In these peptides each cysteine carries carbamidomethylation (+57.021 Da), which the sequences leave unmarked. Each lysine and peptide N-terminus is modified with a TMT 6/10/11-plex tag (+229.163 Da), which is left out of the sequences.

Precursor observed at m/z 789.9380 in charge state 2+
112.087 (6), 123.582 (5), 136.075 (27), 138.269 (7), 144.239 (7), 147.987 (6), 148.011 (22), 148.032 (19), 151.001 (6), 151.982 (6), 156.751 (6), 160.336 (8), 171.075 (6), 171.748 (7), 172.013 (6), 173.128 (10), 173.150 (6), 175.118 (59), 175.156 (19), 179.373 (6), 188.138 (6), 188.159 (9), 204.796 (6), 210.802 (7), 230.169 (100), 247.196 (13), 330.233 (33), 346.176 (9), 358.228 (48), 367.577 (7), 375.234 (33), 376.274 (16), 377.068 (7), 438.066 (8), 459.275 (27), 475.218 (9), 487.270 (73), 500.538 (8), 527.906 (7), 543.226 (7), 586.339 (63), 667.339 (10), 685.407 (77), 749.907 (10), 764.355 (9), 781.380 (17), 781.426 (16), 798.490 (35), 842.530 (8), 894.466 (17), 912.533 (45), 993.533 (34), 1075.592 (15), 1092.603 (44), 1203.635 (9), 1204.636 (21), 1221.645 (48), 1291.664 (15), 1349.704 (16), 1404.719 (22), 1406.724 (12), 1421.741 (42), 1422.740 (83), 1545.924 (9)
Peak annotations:
112.087: imm(R-NH3)
136.075: imm(Y)
175.118: y1
230.169: cleaved tag
330.233: a1
358.228: b1
375.234: y3
459.275: a2
487.270: b2
586.339: b3
667.339: y5
685.407: b4
764.355: y6-NH3
781.380: y6
781.426: p-NH3^2
798.490: b5
894.466: y7
912.533: b6
993.533: y8
1075.592: b7
1092.603: y9
1203.635: y10-H2O
1204.636: b8
1221.645: y10
1291.664: b9
Interpretation: QEVVLNYESLR
Assignment confidence: secure
Modified residues: only the fixed ones
Molecular formula: C67[13C]4H116N17[15N]O22
Theoretical neutral mass: 1577.8616 Da
Precursor error: -0.1 ppm
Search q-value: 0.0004
Protein match: GRIP and coiled-coil domain-containing protein 2 (Gcc2, Q8CHG3)
Protein positions: 469-479
Neutral mass: 1577.861 Da
Residues the ladder does not order: none

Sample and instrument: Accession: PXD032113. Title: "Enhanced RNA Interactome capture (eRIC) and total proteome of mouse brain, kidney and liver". The sample was obtained from Mus musculus. Experimental condition: strain: C57BL/6J; genotype: wild type. Digested with trypsin. Spectra from Orbitrap Fusion Lumos.